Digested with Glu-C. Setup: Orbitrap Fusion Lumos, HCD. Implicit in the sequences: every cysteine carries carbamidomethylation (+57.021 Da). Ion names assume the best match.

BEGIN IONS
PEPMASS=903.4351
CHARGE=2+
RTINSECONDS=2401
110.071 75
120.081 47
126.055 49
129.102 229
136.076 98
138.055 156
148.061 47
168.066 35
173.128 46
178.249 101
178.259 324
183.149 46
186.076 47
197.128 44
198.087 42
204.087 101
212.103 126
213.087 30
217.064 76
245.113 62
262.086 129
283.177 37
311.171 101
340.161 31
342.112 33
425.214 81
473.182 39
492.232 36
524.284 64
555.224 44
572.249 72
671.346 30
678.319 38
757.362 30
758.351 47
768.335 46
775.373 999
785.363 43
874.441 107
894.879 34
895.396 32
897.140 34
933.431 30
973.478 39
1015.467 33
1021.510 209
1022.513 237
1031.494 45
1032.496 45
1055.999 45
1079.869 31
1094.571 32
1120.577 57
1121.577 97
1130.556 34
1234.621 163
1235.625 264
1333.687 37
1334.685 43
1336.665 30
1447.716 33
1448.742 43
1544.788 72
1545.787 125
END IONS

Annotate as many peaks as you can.
678.319 y6; 775.373 y7 +P; 874.441 y8 +V; 1021.510 y9 +F; 1120.577 y10 +V; 1234.621 y11 +N; 1333.687 y12 +V; 1544.788 y14 +PN; 262.086 b2 +M[Oxidation]N; 473.182 b4 +PN; 572.249 b5 +V; 785.363 b7 +NV; 1031.494 b9 +FV; 757.362 y7-H2O; 758.351 y7-NH3; 198.087 b2-CH4SO; 342.112 b3-NH3; 555.224 b5-NH3; 768.335 b7-NH3; 197.128 internal VP; 212.103 internal NP; 311.171 internal PNV; 425.214 internal NPNV; 524.284 internal PNVNV; 671.346 internal PNVNVF; 120.081 Imm-F; 1022.513 y9 M+1; 1032.496 b9 M+1; 1334.685 y12 M+1; 1545.787 y14 M+1

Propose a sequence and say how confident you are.
  M[Oxidation]NPNVNVFVPPRDGFS: very high

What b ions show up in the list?
b2, b4, b5, b7 and b9.

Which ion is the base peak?
The peak at m/z 775.373 is y7: the last 7 residues (PPRDGFS), charge 1+.

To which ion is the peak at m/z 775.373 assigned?
It is y7 at m/z 775.373: the last 7 residues (PPRDGFS), charge 1+.